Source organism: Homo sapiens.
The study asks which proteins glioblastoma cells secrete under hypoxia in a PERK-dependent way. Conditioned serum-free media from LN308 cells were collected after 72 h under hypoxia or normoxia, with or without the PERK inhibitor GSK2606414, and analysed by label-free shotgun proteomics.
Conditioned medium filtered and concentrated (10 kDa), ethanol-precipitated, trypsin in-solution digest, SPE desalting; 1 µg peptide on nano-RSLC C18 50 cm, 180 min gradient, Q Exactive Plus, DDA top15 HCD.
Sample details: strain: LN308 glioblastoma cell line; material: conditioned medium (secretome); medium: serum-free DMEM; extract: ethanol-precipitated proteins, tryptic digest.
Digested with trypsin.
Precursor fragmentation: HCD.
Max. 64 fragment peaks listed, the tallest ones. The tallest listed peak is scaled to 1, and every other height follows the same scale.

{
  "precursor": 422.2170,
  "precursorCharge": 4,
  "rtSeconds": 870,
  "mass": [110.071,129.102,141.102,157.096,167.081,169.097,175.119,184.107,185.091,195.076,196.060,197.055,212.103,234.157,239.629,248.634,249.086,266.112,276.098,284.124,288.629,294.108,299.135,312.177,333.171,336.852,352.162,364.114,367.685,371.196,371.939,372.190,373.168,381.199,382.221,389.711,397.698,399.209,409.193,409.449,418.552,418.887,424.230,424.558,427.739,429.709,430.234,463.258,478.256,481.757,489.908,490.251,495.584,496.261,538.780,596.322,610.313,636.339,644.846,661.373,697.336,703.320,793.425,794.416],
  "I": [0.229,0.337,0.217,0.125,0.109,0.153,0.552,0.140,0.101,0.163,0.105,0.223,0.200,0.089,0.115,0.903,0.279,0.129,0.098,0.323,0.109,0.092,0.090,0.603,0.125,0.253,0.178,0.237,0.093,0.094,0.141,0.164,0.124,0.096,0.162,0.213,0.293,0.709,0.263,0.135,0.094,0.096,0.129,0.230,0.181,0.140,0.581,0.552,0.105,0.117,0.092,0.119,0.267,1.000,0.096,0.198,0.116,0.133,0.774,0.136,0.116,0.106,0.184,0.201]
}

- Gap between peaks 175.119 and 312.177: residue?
  Measured gap 137.058 versus residue mass 137.059: a match to histidine (H).

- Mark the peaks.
  496.261: y4; 248.634: y4(2+); 644.846: y11(2+); 399.209: y3; 312.177: y2; 430.234: y11(3+); 175.119: y1; 284.124: int. PAD; 397.698: y7(2+); 110.071: H immonium; 141.102: int. PA-28; 212.103: b2; 596.322: y10(2+); 195.076: b2-17; 382.221: int. PQR; 169.097: int. PA; 184.107: a2; 636.339: y11-17(2+); 266.112: b3-17; 157.096: int. PS-28; 610.313: y5; 697.336: y6; 239.629: y4-18(2+); 167.081: int. PS-18; 478.256: y4-18; 185.091: int. PS; 538.780: b10(2+); 381.199: y3-18; 299.135: int. PSN

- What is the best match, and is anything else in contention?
  #1 NPADPQRIPSNPSHR, probability 99%

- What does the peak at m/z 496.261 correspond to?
  The ion at m/z 496.261 is y4, corresponding to the last 4 residues (PSHR), charge 1+.

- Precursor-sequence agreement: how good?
  From the calculated m/z, 422.2171, an error of -0.3 ppm follows.

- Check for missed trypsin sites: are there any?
  The count is 1, after R7.